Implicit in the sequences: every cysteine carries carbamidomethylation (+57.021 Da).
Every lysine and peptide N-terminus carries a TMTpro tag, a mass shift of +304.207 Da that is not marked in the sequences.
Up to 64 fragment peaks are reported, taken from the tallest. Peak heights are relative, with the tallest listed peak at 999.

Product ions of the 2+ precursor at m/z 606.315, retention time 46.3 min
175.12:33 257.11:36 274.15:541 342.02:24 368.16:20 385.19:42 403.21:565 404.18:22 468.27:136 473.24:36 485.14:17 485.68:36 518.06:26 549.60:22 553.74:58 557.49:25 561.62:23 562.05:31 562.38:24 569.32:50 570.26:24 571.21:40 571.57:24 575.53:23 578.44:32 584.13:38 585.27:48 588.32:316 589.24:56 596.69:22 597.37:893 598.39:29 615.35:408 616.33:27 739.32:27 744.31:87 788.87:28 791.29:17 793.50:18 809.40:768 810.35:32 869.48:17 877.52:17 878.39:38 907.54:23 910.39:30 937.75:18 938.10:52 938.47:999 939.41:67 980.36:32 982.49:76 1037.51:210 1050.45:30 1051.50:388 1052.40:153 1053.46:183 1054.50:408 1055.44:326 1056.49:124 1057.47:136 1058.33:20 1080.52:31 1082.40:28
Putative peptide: YEPDEVR [secure]
Modifications: only the fixed ones | Elemental formula: C47[13C]7H83N11[15N]2O18 | Cleavages seen: 5 of 6 | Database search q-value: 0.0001 | Observed mass: 1210.615 Da
Matched peaks:
175.12: y1
257.11: y2-NH3
274.15: y2
385.19: y3-H2O
403.21: y3
404.18: y3 13C
468.27: b1
569.32: a2
615.35: y5
616.33: y5 13C
744.31: y6
791.29: b4-H2O
809.40: b4
810.35: b4 13C
938.47: b5
939.41: b5 13C
1037.51: b6

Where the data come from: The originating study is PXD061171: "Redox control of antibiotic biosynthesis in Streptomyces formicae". Sample source (organism): Streptomyces formicae. The sample: material: whole-cell biomass; medium: SFM agar; time: 5 days growth. For digestion, trypsin was used. Fragmentation by CID; spectra measured on Orbitrap Eclipse. Fragment m/z values are accurate only to about 0.5.